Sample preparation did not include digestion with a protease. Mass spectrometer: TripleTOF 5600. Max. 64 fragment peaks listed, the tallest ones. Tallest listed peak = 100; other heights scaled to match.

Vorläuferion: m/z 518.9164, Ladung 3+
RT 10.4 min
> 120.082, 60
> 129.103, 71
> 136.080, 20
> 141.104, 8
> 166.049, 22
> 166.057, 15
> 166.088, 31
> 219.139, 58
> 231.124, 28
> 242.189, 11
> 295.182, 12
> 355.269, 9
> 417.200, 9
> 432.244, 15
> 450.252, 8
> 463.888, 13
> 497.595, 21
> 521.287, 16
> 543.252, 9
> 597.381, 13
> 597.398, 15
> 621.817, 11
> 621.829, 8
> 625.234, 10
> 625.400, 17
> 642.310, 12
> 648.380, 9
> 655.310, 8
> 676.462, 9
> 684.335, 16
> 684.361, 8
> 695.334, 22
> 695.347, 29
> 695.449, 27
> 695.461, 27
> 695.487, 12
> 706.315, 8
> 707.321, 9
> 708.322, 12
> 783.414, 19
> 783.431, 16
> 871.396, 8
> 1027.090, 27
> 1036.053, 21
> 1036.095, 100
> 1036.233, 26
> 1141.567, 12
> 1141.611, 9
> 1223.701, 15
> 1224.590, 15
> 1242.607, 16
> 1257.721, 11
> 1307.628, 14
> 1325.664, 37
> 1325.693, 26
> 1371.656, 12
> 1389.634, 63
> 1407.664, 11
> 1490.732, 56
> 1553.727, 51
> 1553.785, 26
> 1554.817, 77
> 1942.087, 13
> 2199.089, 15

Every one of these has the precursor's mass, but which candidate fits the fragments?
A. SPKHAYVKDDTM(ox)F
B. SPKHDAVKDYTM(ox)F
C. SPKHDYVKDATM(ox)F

SPKHAYVKDDTM(ox)F (A). Tally of matched b and y ions: 11 for A, 8 for B and 7 for C.

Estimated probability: 0.99
Identified fragments: 1389.634 (b(12)+), 120.082 (Imm-F), 1325.664 (b(12)-CH4SO+), 166.088 (y(1)+), 695.334 (b(12)++), 783.414 (b(7)+), 684.335 (b(6)+), 521.287 (b(5)+), 1242.607 (b(11)+), 432.244 (b(4)-H2O+), 1224.590 (b(11)-H2O+), 708.322 (y(6)-CH4SO+), 1371.656 (b(12)-H2O+), 1141.567 (b(10)+), 295.182 (b(3)-H2O+), 621.817 (b(11)++), 450.252 (b(4)+), 871.396 (y(7)+)